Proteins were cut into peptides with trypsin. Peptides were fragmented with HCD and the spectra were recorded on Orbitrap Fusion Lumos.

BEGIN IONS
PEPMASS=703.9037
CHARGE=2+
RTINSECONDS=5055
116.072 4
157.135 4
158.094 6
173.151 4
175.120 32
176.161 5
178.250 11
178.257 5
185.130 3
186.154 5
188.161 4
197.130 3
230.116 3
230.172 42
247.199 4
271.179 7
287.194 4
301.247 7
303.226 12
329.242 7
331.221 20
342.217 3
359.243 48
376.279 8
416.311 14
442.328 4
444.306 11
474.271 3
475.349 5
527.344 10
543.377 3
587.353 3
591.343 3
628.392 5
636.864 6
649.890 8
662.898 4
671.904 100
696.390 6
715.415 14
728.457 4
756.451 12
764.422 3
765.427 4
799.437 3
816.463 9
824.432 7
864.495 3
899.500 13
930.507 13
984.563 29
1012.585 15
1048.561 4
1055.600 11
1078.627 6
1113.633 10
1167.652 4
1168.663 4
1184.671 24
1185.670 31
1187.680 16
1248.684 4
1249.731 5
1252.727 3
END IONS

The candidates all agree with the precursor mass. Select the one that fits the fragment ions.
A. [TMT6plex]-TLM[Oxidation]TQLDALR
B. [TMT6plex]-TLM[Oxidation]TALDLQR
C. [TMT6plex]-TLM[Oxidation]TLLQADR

Selected: A, [TMT6plex]-TLM[Oxidation]TQLDALR. Compare the matched b and y ions: 10 for A, 6 for B and 6 for C.

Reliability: 0.99
Labelled peaks: 175.120 y1 +R; 359.243 y3 +AL; 474.271 y4 +D; 587.353 y5 +L; 715.415 y6 +Q; 816.463 y7 +T; 331.221 b1 +[TMT6plex]-T; 444.306 b2 +L; 591.343 b3 +M[Oxidation]; 1048.561 b7; 158.094 y1-NH3; 271.179 y2-NH3; 342.217 y3-NH3; 799.437 y7-NH3; 899.500 y8-CH4SO; 1012.585 y9-CH4SO; 527.344 b3-CH4SO; 628.392 b4-CH4SO; 756.451 b5-CH4SO; 984.563 b7-CH4SO; 1055.600 b8-CH4SO; 303.226 a1; 416.311 a2; 671.904 parent-CH4SO++; 230.172 tag ion